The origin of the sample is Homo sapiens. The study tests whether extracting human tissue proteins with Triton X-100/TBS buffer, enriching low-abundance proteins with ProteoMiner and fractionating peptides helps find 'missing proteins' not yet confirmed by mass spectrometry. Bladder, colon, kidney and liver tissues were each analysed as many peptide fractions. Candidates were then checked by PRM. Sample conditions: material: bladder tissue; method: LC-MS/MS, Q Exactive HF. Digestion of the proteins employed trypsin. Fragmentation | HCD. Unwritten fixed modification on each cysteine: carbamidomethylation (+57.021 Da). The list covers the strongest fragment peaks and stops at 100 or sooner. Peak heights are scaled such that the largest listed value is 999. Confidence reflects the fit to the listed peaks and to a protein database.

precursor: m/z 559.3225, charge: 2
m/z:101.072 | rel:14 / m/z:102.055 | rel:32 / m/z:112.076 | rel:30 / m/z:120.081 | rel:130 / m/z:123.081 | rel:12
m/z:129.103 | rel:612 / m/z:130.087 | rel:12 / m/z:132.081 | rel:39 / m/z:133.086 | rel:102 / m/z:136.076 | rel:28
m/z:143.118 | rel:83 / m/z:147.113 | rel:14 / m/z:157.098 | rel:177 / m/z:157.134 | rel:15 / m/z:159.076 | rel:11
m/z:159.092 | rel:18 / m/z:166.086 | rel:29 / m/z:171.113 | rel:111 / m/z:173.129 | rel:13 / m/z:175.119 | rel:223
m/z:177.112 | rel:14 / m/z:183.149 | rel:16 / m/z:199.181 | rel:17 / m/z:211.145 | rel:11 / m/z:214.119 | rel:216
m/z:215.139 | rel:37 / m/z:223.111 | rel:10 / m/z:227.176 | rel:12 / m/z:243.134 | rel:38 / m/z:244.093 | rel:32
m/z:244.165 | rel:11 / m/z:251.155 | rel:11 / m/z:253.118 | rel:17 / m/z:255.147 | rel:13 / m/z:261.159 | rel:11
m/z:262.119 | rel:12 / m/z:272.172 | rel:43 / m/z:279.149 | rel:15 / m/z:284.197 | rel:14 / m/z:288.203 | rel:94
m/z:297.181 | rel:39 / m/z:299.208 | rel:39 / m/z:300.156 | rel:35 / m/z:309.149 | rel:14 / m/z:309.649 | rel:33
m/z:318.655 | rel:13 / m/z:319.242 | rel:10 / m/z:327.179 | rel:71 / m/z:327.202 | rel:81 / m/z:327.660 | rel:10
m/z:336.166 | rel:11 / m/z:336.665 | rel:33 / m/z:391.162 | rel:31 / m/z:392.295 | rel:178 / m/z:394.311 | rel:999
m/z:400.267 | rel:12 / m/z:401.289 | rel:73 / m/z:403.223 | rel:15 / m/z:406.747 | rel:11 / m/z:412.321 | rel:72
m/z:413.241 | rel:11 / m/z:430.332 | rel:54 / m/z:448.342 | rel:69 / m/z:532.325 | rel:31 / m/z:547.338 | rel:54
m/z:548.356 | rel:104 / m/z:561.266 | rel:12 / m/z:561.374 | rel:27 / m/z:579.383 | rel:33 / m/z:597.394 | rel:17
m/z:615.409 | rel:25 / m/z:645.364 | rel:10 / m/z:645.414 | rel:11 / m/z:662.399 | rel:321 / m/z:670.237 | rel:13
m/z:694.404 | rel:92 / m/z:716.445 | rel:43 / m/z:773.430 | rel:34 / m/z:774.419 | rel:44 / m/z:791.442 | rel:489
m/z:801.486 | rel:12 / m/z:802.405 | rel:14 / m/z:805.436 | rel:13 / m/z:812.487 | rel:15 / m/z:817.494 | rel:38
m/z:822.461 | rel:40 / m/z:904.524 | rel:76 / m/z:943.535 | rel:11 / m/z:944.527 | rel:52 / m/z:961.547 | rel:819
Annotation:
175.119  y1 +R
288.203  y2 +L
401.289  y3 +L
548.356  y4 +F
662.399  y5 +N
791.442  y6 +E
904.524  y7 +L
961.547  y8 +G
157.098  b1 +[Carbamyl]-I
214.119  b2 +G
327.202  b3 +L
943.535  b8
773.430  y6-H2O
774.419  y6-NH3
944.527  y8-NH3
129.103  a1
299.208  a3
143.118  int(GL-CO)
171.113  int(GL)
199.181  int(LL-CO)
215.139  int(LE-CO)
227.176  int(LL)
243.134  int(LE)
244.093  int(EN)
261.159  int(FL)
262.119  int(NF)
300.156  int(GLE)
391.162  int(ENF)
102.055  Imm-E
120.081  Imm-F
Sequences that fit:
1) [Carbamyl]-IGLENFLLR	99%
Modifications: carbamylation on the N-terminus
Formula: C51H84N14O14
Share of listed intensity explained: 60%
Cleavages seen: 8 of 8
Observed mass: 1116.630 Da
Order not shown by the fragments: none